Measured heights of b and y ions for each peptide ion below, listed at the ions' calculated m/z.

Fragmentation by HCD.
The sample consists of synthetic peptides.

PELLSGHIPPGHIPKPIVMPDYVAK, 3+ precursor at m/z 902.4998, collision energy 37
147.113 | 23% (y1)
218.150 | 43% (y2)
227.103 | 100% (b2)
317.218 | 18% (y3)
340.187 | 55% (b3)
453.271 | 7% (b4)
480.282 | 34% (y4)
692.361 | 58% (y6)
734.383 | 92% (b7)
823.402 | 19% (y7)
847.467 | 81% (b8)
922.470 | 18% (y8)
930.016 | 7% (y17(2+))
1098.594 | 15% (b11)
1132.607 | 27% (y10)
1235.653 | 20% (b12)
1357.755 | 19% (y12)

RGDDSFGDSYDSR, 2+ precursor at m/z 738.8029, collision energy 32
175.119 | 7% (y1)
214.130 | 1% (b2)
262.151 | 100% (y2)
329.157 | 12% (b3)
377.178 | 1% (y3)
444.184 | 32% (b4)
469.186 | 1% (b9(2+))
531.216 | 2% (b5)
540.241 | 1% (y4)
627.273 | 25% (y5)
678.284 | 2% (b6)
735.306 | 2% (b7)
742.300 | 1% (y6)
799.322 | 2% (y7)
850.333 | 26% (b8)
937.365 | 4% (b9)
946.390 | 2% (y8)
1033.422 | 18% (y9)
1100.428 | 2% (b10)
1148.449 | 5% (y10)
1215.455 | 41% (b11)
1263.476 | 1% (y11)
1302.487 | 1% (b12)
1320.497 | 4% (y12)

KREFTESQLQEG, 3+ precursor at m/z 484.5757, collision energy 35
205.082 | 20% (y2)
281.161 | 1% (b4(2+))
285.203 | 4% (b2)
331.685 | 2% (b5(2+))
333.140 | 3% (y3)
396.206 | 13% (b6(2+))
414.246 | 2% (b3)
439.722 | 27% (b7(2+))
503.751 | 100% (b8(2+))
560.293 | 37% (b9(2+))
561.314 | 9% (b4)
624.323 | 9% (b10(2+))
662.362 | 4% (b5)
688.844 | 1% (b11(2+))
791.405 | 16% (b6)
878.437 | 8% (b7)
1006.495 | 22% (b8)
1119.579 | 6% (b9)

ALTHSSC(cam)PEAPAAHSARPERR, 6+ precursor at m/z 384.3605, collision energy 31
166.114 | 4% (y2(2+))
175.119 | 100% (y1)
185.128 | 12% (b2)
331.220 | 5% (y2)
336.853 | 28% (y8(3+))
360.532 | 19% (y9(3+))
379.169 | 9% (b7(2+))
384.211 | 56% (y10(3+))
392.730 | 9% (y6(2+))
416.562 | 90% (y11(3+))
423.235 | 11% (b4)
436.246 | 57% (y7(2+))
440.241 | 11% (y12(3+))
504.776 | 38% (y8(2+))
510.267 | 27% (b5)
540.294 | 58% (y9(2+))
557.315 | 7% (y4)
575.813 | 77% (y10(2+))
597.299 | 13% (b6)
624.339 | 24% (y11(2+))
659.858 | 5% (y12(2+))
724.379 | 7% (y13(2+))
757.330 | 44% (b7)

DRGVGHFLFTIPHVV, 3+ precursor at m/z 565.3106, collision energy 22
118.086 | 4% (y1)
217.155 | 13% (y2)
311.656 | 38% (b6(2+))
385.191 | 83% (b7(2+))
428.225 | 4% (b4)
441.733 | 100% (b8(2+))
451.266 | 37% (y4)
515.267 | 46% (b9(2+))
536.813 | 9% (y9(2+))
564.350 | 6% (y5)
622.333 | 32% (b11(2+))
665.398 | 26% (y6)
670.859 | 5% (b12(2+))
739.389 | 26% (b13(2+))
812.466 | 51% (y7)
925.551 | 25% (y8)
1029.526 | 13% (b9)

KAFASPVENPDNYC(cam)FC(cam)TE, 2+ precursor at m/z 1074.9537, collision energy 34
148.060 | 28% (y1)
200.139 | 11% (b2)
249.108 | 52% (y2)
347.208 | 18% (b3)
409.139 | 72% (y3)
418.245 | 48% (b4)
505.277 | 77% (b5)
635.807 | 10% (b12(2+))
701.398 | 48% (b7)
716.238 | 15% (y5)
717.338 | 35% (b13(2+))
830.441 | 42% (b8)
944.484 | 100% (b9)
1156.563 | 9% (b11)
1205.424 | 16% (y9)
1270.606 | 23% (b12)

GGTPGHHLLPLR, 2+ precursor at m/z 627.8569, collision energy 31
115.050 | 1% (b2)
175.119 | 15% (y1)
216.098 | 4% (b3)
288.203 | 1% (y2)
374.745 | 7% (y6(2+))
385.256 | 31% (y3)
443.275 | 19% (y7(2+))
471.785 | 5% (y8(2+))
484.259 | 1% (b10(2+))
498.340 | 21% (y4)
507.231 | 8% (b6)
520.312 | 100% (y9(2+))
570.835 | 9% (y10(2+))
599.346 | 1% (y11(2+))
611.424 | 29% (y5)
644.290 | 6% (b7)
748.483 | 43% (y6)
757.374 | 6% (b8)
870.458 | 10% (b9)
885.542 | 7% (y7)
942.563 | 10% (y8)
967.511 | 1% (b10)
1039.616 | 15% (y9)
1080.595 | 2% (b11)

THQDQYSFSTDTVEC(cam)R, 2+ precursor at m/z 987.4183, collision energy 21
175.119 | 7% (y1)
239.114 | 100% (b2)
335.150 | 26% (y2)
367.172 | 39% (b3)
464.192 | 39% (y3)
482.199 | 38% (b4)
563.261 | 10% (y4)
610.258 | 30% (b5)
664.308 | 49% (y5)
773.321 | 51% (b6)
779.335 | 14% (y6)
860.353 | 24% (b7)
868.365 | 34% (y14(2+))
880.383 | 11% (y7)
936.894 | 25% (y15(2+))
967.415 | 51% (y8)
1007.422 | 30% (b8)
1094.454 | 10% (b9)
1114.483 | 22% (y9)
1201.515 | 68% (y10)
1310.528 | 26% (b11)
1364.579 | 25% (y11)
1492.637 | 27% (y12)
1510.645 | 14% (b13)
1607.664 | 43% (y13)
1639.687 | 13% (b14)
1735.723 | 46% (y14)

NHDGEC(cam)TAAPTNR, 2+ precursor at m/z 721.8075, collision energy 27
175.119 | 8% (y1)
252.109 | 99% (b2)
367.136 | 38% (b3)
390.210 | 2% (y3)
424.158 | 7% (b4)
487.262 | 93% (y4)
553.200 | 23% (b5)
558.299 | 34% (y5)
629.337 | 23% (y6)
664.786 | 57% (y12(2+))
730.384 | 16% (y7)
814.278 | 4% (b7)
885.316 | 15% (b8)
890.415 | 37% (y8)
956.353 | 57% (b9)
1019.457 | 9% (y9)
1076.479 | 64% (y10)
1191.506 | 100% (y11)